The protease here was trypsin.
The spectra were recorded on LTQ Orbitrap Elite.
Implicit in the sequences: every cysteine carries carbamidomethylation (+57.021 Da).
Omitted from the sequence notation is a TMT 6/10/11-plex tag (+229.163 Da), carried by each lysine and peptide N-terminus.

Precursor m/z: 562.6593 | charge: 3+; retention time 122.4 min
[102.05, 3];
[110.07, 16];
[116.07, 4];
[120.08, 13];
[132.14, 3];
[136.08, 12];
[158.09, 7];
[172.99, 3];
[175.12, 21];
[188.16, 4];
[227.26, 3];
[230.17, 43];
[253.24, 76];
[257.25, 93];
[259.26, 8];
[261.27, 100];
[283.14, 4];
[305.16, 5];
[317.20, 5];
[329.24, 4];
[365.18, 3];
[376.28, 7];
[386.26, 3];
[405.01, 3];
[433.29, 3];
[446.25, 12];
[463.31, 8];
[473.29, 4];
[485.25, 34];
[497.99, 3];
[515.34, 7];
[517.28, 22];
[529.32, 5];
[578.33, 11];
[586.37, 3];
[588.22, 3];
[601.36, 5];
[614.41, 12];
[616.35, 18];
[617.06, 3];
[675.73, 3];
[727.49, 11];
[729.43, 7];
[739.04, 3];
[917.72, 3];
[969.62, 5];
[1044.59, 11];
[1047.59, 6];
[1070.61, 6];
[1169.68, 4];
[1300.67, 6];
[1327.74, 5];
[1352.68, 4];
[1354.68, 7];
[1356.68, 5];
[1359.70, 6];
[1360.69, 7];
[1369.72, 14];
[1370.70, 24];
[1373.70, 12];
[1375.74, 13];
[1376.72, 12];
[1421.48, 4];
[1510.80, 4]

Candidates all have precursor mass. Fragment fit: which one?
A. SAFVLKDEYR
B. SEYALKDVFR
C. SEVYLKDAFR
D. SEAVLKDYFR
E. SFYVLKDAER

Choice D, SEAVLKDYFR. How many b and y ions match? 2 for A, 3 for B, 3 for C, 10 for D and 2 for E.

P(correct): 99%
Peak annotations:
imm E: 102.05
imm F: 120.08
imm Y: 136.08
y_1-NH3: 158.09
y_1: 175.12
intact tag: 230.17
y_2-NH3: 305.16
b_1: 317.20
b_2: 446.25
y_3: 485.25
b_3: 517.28
LKD internal: 586.37
b_7²⁺: 601.36
b_4: 616.35
b_5: 729.43
y_6: 1070.61
y_7: 1169.68